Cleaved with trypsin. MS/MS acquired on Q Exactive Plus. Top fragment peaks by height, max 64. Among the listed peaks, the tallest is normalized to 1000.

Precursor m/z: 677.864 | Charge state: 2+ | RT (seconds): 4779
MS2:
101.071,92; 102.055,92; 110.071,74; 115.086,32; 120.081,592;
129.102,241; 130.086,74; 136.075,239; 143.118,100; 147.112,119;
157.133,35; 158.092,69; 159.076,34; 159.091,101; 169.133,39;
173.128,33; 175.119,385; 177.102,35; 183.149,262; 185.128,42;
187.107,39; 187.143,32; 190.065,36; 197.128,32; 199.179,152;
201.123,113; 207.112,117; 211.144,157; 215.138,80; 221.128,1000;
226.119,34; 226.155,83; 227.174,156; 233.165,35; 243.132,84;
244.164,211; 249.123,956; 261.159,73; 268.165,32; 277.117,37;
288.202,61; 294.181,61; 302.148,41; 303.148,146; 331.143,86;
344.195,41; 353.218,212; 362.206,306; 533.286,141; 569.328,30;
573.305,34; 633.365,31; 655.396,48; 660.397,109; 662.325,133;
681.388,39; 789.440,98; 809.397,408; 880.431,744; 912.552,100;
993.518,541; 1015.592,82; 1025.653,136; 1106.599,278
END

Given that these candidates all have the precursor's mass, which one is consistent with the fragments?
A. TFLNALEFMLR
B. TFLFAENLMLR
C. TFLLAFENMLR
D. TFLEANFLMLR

The peptide is TFLLAFENMLR (C). b and y ions that find a matching peak: 6 for A, 6 for B, 10 for C and 6 for D.

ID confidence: 99%
Peak annotations:
102.055 → immonium E
120.081 → immonium F
157.133 → internal LA-CO
158.092 → y1-NH3
175.119 → y1
185.128 → internal LA
199.179 → internal LL-CO
221.128 → a2
227.174 → internal LL
233.165 → internal FL-CO
249.123 → b2
261.159 → internal FL
277.117 → internal FE
288.202 → y2
344.195 → b3-H2O
362.206 → b3
533.286 → y4
662.325 → y5
809.397 → y6
880.431 → y7
993.518 → y8
1106.599 → y9